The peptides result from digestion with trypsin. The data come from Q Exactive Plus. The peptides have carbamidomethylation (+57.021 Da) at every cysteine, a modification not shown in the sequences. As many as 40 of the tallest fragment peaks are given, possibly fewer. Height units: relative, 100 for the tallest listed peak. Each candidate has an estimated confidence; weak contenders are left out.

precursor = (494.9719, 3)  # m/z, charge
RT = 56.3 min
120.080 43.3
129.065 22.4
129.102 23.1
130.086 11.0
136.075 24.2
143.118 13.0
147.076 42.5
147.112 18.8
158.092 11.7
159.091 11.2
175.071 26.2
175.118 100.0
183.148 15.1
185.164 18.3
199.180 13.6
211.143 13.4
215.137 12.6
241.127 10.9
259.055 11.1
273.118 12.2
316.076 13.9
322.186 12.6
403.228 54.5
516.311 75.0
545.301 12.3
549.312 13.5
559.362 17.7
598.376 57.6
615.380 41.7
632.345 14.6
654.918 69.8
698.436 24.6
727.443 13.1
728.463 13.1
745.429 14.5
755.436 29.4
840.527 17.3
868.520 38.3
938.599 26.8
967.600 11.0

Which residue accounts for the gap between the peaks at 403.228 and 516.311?
Gap 113.083: leucine or isoleucine (L/I), residue mass 113.084.

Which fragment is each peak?
- 175.118: y1 +R
- 403.228: y3 +LD
- 516.311: y4 +I
- 615.380: y5 +V
- 728.463: y6 +L
- 938.599: y8 +PL
- 598.376: y10++ +TR
- 654.918: y11++ +L
- 698.436: y12++ +S
- 175.071: b2 +SS
- 545.301: b5 +LTR
- 755.436: b7 +PL
- 868.520: b8 +L
- 158.092: y1-NH3
- 273.118: y2-NH3
- 147.076: a2
- 727.443: a7
- 840.527: a8
- 183.148: PL-CO internal
- 211.143: PL internal
- 215.137: LT internal

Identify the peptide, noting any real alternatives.
SSLTRPLLVILDR - confident, 99%

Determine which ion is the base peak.
The signal at m/z 175.118 is annotated y1: the last residue (R), charge 1+.

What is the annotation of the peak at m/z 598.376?
The signal at m/z 598.376 is annotated y10++: the last 10 residues (TRPLLVILDR), charge 2+.